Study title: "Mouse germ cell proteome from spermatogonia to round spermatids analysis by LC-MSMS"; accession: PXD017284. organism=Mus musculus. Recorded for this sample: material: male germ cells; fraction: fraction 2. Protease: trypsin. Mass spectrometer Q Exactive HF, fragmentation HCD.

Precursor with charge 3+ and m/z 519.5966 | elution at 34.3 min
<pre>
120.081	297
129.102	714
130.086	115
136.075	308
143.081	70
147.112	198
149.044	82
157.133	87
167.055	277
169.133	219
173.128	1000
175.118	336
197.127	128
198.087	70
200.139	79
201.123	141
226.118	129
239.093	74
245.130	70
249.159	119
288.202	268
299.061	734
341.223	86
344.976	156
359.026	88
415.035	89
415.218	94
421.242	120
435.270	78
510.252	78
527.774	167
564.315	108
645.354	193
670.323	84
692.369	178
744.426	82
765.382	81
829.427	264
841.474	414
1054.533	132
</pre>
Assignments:
y1 +R	175.12
y3 +LF	435.27
y4 +E	564.32
y5 +Q	692.37
y6 +H	829.43
y6++	415.22
y8 +PQ	1054.53
y8++	527.77
b2 +SL	201.12
y11-NH3++	670.32
a2	173.13
imm F	120.08
Sequence: SLQSSPQHQELFR
Conf.: near certain, 99%
Other candidates: none
Modifications: none | Chemical formula: C67H105N21O22 | Calculated monoisotopic mass: 1555.7743 Da | Matched intensity: 36% | Cleavages seen: 7 of 12 | Protein's organism: Mus musculus | Neutral mass: 1555.768 Da